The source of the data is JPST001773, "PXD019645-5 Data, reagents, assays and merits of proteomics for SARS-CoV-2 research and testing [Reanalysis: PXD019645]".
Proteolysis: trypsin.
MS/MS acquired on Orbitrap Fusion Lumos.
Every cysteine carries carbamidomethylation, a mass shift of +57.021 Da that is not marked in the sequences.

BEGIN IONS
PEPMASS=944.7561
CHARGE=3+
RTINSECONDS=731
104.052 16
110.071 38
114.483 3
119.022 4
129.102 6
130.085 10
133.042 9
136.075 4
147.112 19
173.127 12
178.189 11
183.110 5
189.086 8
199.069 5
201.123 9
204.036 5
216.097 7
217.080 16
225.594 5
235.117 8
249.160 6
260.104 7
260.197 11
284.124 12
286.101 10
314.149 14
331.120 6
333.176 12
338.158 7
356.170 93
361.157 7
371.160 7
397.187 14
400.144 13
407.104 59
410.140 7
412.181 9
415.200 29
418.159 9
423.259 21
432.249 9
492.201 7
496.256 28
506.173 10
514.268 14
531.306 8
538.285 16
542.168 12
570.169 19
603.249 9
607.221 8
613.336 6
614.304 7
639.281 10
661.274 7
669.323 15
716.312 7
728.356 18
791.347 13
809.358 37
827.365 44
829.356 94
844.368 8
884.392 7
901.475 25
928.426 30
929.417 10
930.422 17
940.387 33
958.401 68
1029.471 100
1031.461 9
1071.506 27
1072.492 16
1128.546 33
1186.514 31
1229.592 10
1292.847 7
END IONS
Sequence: FAHPADSTMIDTSDNTVTVCMDYIK [99%]
Mods: only the fixed ones
Formula: C120H186N30O43S3
Monoisotopic mass: 2831.2452 Da
Backbone bonds with an ion: 16 of 24
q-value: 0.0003
Observed mass: 2831.246 Da
Annotated peaks: 104.052 [M immonium] | 110.071 [H immonium] | 129.102 [y1-H2O] | 130.085 [y1-NH3] | 133.042 [C(cam) immonium] | 136.075 [Y immonium] | 147.112 [y1] | 173.127 [int TV-CO] | 183.110 [int TV-H2O] | 189.086 [int ST] | 199.069 [int DT-H2O] | 201.123 [int TV] | 216.097 [int NT] | 217.080 [int DT] | 235.117 [int HP] | 260.104 [int VC] | 260.197 [y2] | 284.124 [int PAD] | 338.158 [b3-H2O] | 356.170 [b3] | 407.104 [int CMD] | 410.140 [int MDY] | 418.159 [int TSDN] | 423.259 [y3] | 506.173 [int VCMD] | 538.285 [y4] | 570.169 [int CMDY] | 639.281 [b6] | 669.323 [y5] | 809.358 [b8-H2O] | 827.365 [b8] | 829.356 [y6] | 928.426 [y7] | 929.417 [y16-NH3++] | 940.387 [b9-H2O] | 958.401 [b9] | 1029.471 [y8] | 1071.506 [b10] | 1128.546 [y9] | 1186.514 [b11] | 1229.592 [y10]